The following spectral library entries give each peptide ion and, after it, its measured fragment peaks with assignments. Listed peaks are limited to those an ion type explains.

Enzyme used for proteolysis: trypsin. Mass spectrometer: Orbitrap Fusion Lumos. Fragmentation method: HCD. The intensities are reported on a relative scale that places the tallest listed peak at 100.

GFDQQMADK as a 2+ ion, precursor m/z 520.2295
84.044 6 Imm-Q-NH3
84.080 17 Imm-K-NH3
101.071 5 Imm-Q
120.080 57 Imm-F
129.102 32 y1-H2O
130.086 10 y1-NH3
147.112 22 y1
177.102 100 a2
205.097 18 b2
262.139 13 y2
320.123 6 b3
333.176 11 y3
372.151 6 DQQ internal
464.216 12 y4
575.247 6 y5-NH3
592.273 8 y5
703.307 8 y6-NH3
835.358 17 y7
Reliability: 99%

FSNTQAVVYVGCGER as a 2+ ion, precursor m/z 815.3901
120.080 30 Imm-F
136.075 18 Imm-Y
175.119 29 y1
235.107 14 b2
432.188 21 b4-H2O
450.199 14 b4
521.214 52 y5
620.282 37 y6
632.270 16 b6-NH3
783.346 100 y7
882.413 96 y8
981.481 73 y9
1052.518 74 y10
1180.577 19 y11
Reliability: 99%